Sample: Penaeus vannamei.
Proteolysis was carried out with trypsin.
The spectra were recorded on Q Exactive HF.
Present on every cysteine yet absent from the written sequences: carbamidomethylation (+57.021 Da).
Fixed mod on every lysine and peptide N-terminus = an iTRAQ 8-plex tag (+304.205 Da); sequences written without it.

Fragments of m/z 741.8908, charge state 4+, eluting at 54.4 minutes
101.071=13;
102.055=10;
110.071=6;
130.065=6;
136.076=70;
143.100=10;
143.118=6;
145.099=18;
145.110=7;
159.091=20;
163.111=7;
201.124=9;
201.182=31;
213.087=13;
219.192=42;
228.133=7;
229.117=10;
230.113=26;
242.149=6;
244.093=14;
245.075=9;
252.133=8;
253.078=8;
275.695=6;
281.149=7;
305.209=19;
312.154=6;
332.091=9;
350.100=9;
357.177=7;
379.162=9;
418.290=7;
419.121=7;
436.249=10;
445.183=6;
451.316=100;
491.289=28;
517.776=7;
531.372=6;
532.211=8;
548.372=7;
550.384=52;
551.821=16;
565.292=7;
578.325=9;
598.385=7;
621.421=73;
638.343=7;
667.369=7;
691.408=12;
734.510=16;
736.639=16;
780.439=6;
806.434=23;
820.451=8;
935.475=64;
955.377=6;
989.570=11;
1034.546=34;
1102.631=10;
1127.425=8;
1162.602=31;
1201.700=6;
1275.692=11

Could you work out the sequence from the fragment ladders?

The precursor's neutral mass is 2963.534 Da, given m/z 741.8908 and charge 4+.

y series, read from the C-terminus, starting from water plus a proton (19.018):
y1 451.316: +432.298 = K(+304.21)
y2 550.384: +99.068 = V
y3 621.421: +71.037 = A
y4 734.510: +113.089 = L/I
Final y -> MH+: 2230.03 = an open gap

The b ladder begins at 1.007 (a proton) and is read from the N-terminus:
b1 491.289: +490.282 = W with the terminal +304.21
b2 578.325: +87.036 = S
b3 691.408: +113.083 = L/I
b4 806.434: +115.026 = D
b5 935.475: +129.041 = E
b6 1034.546: +99.071 = V
b7 1162.602: +128.056 = Q
b8 1275.692: +113.090 = L/I

b 1275.692 plus y 734.510 differs from the neutral mass plus two protons by 955.35 = an open gap

So far the sequence reads WSLDEVQL[955.35]LAVK, with masses in place of the unread parts. Each L may be isoleucine.

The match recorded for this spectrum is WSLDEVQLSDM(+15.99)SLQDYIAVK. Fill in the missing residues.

SDM(+15.99)SLQDY accounts for the 955.35 gap (calc. 955.359).
Whole peptide: calculated 2963.541 Da, measured 2963.534.

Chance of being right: 99%
Assigned peaks:
451.316: y1
550.384: y2
275.695: y2 2+
621.421: y3
734.510: y4
491.289: b1
578.325: b2
691.408: b3
806.434: b4
935.475: b5
1034.546: b6
1162.602: b7
1275.692: b8
201.124: internal SL
228.133: internal VQ
229.117: internal LD
242.149: internal QL
244.093: internal QD
245.075: internal DE
332.091: internal SDM(+15.99)-H2O
350.100: internal SDM(+15.99)
357.177: internal EVQ
101.071: immonium Q
102.055: immonium E
136.076: immonium Y
159.091: immonium W
305.209: tag ion